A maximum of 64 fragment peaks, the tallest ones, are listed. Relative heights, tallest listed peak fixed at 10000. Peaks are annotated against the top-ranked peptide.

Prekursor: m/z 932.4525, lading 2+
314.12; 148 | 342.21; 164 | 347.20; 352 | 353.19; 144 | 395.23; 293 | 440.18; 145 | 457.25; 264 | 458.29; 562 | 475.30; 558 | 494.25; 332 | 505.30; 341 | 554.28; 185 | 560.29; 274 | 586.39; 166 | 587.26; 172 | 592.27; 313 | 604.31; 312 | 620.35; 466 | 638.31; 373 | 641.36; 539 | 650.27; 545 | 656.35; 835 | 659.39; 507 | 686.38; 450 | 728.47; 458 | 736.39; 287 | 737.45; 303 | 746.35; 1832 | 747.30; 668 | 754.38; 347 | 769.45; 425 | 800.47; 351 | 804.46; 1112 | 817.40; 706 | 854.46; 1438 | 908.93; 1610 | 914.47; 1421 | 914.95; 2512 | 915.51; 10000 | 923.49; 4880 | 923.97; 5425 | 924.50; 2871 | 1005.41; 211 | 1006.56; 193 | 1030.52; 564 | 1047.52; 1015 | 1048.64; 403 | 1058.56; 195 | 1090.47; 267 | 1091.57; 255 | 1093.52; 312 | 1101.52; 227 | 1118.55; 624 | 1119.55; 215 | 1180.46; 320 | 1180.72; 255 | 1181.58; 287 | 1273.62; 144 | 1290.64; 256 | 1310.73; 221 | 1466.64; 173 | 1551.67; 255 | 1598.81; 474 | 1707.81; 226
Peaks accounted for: y4+ (505.30); y5+ +S (592.27); y7+ +PG (746.35); y8+ +A (817.40); y12+ (1310.73); b4+ (353.19); b6+ +NS (554.28); b8+ +LS (754.38); b10+ +HR (1047.52); b11+ +A (1118.55); y8-NH3+ (800.47); y10-NH3+ (1093.52); y11-NH3+ (1180.46); y15-NH3+ (1551.67); b7-NH3+ (650.27); b8-H2O+ (736.39); b8-NH3+ (737.45); b10-NH3+ (1030.52); b11-NH3+ (1101.52); a11+ (1090.47); p-H2O++ (923.49); y7+ M+1 (747.30); b10+ M+1 (1048.64); b11+ M+1 (1119.55)
Peptide: ASHGNSLSHRAPGSIGC(cam)R
Reliability: fairly confident
Elemental formula: C74H122N30O25S | Intensity explained: 29% | Cleavages seen: 7 of 17 | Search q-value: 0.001 | From protein: Large ribosomal subunit protein uL3 (rplC, A0A1E7YTU7) | Protein's organism: Acidithiobacillus caldus | Measured neutral mass: 1862.890 Da | Residues whose order the peaks leave open: A1-G4, N5-S6, L7-S8, H9-R10, P12-G13, I15-R18

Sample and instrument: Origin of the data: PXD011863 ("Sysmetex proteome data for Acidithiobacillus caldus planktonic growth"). Source species: Acidithiobacillus caldus. Recorded for this sample: material: planktonic cells. Peptides were produced with trypsin as the protease. Data acquired on LTQ Orbitrap Elite. Fragments were measured at unit resolution, so match them within 0.5 m/z.